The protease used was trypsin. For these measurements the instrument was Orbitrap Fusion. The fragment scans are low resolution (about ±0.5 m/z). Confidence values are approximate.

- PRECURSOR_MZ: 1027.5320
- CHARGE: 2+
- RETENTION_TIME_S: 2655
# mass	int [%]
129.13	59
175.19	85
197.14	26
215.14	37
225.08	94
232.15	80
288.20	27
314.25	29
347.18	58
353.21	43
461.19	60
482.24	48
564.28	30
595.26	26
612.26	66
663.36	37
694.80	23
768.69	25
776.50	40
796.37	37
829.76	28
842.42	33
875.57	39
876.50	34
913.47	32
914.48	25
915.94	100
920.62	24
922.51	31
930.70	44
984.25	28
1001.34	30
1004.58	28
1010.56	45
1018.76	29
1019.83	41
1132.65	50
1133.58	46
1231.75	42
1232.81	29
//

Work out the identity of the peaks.
225.08 → b2
175.19 → y1
612.26 → b5-NH3
1132.65 → y9
482.24 → b4
353.21 → b3
1231.75 → y10
776.50 → y6
875.57 → y7
663.36 → y5
922.51 → b8
564.28 → y4
1018.76 → parent-H2O^2
1232.81 → y10 isotope
984.25 → y16^2
1004.58 → y8
197.14 → a2

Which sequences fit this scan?
SHKEFGHVQEVIVQNFR (0.99)